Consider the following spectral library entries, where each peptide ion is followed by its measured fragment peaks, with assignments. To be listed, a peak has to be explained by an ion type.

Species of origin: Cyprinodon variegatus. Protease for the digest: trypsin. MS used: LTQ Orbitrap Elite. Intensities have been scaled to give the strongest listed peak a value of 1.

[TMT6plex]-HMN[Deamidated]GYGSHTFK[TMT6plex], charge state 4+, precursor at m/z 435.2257
#1 [104.051,0.33] = imm(M)
#2 [110.071,1.00] = imm(H)
#3 [120.081,0.08] = imm(F)
#4 [136.076,0.52] = imm(Y)
#5 [145.061,0.04] = internal-GS
#6 [193.097,0.09] = internal-GY-CO
#7 [197.103,0.05] = internal-SH-CO
#8 [221.092,0.05] = internal-GY
#9 [221.103,0.02] = internal-HT-H2O
#10 [225.098,0.07] = internal-SH
#11 [230.170,0.86] = whole tag
#12 [239.114,0.05] = internal-HT
#13 [247.075,0.02] = internal-MN[Deamidated]
#14 [264.109,0.04] = internal-GSH-H2O
#15 [278.114,0.02] = internal-GYG
#16 [282.119,0.04] = internal-GSH
#17 [290.113,0.02] = internal-YGS-H2O
#18 [304.096,0.02] = internal-MN[Deamidated]G
#19 [307.152,0.18] = b3 2+
#20 [308.125,0.02] = internal-YGS
#21 [339.234,0.95] = a1
#22 [367.229,0.98] = b1
#23 [376.276,0.40] = y1
#24 [381.230,0.04] = y4 2+
#25 [415.738,0.02] = y5-H2O 2+
#26 [417.192,0.03] = b5 2+
#27 [444.249,0.04] = y6-H2O 2+
#28 [445.705,0.04] = b6 2+
#29 [453.255,0.03] = y6 2+
#30 [498.269,0.07] = b2
#31 [523.344,0.47] = y2
#32 [554.294,0.02] = y8-H2O 2+
#33 [606.378,0.04] = y3-H2O
#34 [613.296,0.13] = b3
#35 [624.392,0.38] = y3
#36 [670.318,0.38] = b4
#37 [743.434,0.17] = y4-H2O
#38 [761.448,0.03] = y4
#39 [805.386,0.19] = a5
#40 [833.381,0.02] = b5
#41 [872.384,0.01] = b6-H2O
#42 [890.397,0.04] = b6
#43 [977.432,0.01] = b7
Estimated probability: 99%